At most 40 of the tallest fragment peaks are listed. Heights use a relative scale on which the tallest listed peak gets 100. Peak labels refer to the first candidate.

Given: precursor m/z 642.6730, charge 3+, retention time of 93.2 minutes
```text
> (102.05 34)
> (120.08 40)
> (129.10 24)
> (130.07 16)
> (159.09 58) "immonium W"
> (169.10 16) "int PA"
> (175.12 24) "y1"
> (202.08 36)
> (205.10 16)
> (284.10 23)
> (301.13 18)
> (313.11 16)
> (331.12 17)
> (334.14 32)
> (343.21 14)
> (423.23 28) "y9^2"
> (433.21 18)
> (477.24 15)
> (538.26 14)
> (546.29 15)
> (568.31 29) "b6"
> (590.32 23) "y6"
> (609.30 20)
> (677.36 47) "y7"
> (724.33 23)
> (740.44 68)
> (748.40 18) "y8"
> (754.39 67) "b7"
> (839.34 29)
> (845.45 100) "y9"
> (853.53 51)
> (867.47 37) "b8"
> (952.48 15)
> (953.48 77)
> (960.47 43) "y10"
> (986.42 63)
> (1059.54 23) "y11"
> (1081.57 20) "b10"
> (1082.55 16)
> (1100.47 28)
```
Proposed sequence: DGKPAVWIVDPASSAVSAR [0.99]
Mods: none
Bond coverage: 9 of 18
Measured neutral mass: 1924.997 Da
Probable co-eluting peptide: FGEVLVGIQPAR, charge 2, m/z 643.37; its peaks: 205.10 -> b2; 334.14 -> b3; 343.21 -> y3; 433.21 -> b4; 546.29 -> b5; 740.44 -> y7; 853.53 -> y8

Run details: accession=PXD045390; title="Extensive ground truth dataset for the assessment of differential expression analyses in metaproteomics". Digestion enzyme: trypsin. Mass spectrometer: Orbitrap Exploris 480. Fragmentation method: HCD.